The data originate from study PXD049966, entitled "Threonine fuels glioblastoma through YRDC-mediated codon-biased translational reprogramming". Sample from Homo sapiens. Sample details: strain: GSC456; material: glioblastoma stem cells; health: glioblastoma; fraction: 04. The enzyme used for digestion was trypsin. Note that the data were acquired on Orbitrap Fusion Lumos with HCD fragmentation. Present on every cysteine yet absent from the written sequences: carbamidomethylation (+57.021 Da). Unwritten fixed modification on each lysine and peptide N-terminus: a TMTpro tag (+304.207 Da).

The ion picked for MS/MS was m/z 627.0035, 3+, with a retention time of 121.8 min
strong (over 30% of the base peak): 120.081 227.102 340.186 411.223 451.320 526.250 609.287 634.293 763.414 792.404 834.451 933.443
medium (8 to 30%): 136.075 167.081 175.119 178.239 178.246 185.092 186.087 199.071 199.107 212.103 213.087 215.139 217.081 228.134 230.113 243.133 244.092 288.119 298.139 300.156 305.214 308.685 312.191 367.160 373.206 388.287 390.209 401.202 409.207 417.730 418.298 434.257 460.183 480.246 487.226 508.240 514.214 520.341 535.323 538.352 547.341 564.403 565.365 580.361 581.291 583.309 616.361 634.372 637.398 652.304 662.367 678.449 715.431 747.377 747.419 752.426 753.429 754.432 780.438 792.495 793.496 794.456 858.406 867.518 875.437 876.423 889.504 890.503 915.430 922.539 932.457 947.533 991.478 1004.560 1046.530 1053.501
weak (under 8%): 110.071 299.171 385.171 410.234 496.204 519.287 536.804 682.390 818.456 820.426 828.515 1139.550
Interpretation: ELSEALGQIFD[Dehydrated]SQR
Match probability: 90%
Formula: C76[13C]7H132N20[15N]2O27; Theoretical neutral mass: 1877.9808 Da; Error: +4.2 ppm; Matched intensity: 30%; Bond coverage: 12 of 13; From protein: Galectin-3-binding protein (LGALS3BP, Q08380); Location: 138-151; Residues whose order the peaks leave open: S12-Q13
Annotation:
175.12  y1
390.21  y3
487.23  y4
634.29  y5
747.38  y6
875.44  y7
932.46  y8
434.26  b1
547.34  b2
634.37  b3
763.41  b4
834.45  b5
947.53  b6
1004.56  b7
858.41  y7-NH3
915.43  y8-NH3
616.36  b3-H2O
288.12  internal SEA
299.17  internal LGQ
401.20  internal LSEA
460.18  internal FD[Dehydrated]SQ
120.08  F immonium
305.21  cleaved tag